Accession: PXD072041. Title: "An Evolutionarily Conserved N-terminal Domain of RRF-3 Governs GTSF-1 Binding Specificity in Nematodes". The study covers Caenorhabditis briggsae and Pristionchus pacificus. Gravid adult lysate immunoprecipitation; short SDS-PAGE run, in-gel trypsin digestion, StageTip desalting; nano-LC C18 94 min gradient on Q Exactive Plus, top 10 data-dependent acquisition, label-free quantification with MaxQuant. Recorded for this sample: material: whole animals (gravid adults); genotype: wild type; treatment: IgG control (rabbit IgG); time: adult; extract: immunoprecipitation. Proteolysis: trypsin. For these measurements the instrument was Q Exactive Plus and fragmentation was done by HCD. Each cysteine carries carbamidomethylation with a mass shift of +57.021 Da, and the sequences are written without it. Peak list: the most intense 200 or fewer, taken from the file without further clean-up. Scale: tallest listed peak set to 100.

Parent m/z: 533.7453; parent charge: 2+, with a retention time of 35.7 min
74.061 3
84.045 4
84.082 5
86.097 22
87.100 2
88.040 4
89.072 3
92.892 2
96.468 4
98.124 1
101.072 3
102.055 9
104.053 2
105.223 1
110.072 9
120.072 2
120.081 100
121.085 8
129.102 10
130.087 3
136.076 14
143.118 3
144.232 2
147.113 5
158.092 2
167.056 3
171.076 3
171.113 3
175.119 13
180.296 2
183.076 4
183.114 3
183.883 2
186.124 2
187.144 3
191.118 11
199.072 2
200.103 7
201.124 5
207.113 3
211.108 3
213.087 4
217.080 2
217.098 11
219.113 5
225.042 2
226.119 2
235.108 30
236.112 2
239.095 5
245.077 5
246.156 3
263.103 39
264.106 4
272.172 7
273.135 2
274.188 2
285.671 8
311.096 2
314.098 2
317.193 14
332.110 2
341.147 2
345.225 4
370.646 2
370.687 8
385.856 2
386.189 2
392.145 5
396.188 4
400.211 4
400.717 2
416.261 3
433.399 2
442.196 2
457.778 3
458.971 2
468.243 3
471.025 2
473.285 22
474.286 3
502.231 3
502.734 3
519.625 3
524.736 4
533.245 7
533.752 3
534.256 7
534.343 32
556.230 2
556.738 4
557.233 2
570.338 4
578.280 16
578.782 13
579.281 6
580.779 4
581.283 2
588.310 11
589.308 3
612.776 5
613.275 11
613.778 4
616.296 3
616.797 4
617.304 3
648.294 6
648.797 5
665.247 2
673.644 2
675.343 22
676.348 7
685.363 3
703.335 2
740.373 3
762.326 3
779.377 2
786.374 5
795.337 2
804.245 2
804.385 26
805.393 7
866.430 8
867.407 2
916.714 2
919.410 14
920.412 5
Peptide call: FDESDGVAAR (99%)
Formula: C44H67N13O18; Mass error: +3.1 ppm; Cleavages seen: 9 of 9; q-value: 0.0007; From protein: Tin-44 (WBGene00278345, A0A2A6CCQ9); Precursor neutral mass: 1065.476 Da; Residues whose order the peaks leave open: none
Peak identities:
y1 175.119
y2 246.156
y3 317.193
y4 416.261
y5 473.285
y6 588.310
y7 675.343
y8 804.385
y9 919.410
b2 263.103
b3 392.145
y1-NH3 158.092
y8-H2O 786.374
a2 235.108
p-H2O^2 524.736
internal VA-CO 143.118
internal VA 171.113
internal ES-H2O 199.072
internal ES 217.080
internal DE 245.077
internal DES-H2O 314.098
internal DES 332.110
Imm-E-H2O 84.045
Imm-D 88.040
Imm-E 102.055
Imm-F 120.081
Imm-F+i 121.085
a2+i 236.112
b2+i 264.106
y5+i 474.286
y6+i 589.308
y7+i 676.348
y8+i 805.393
y9+i 920.412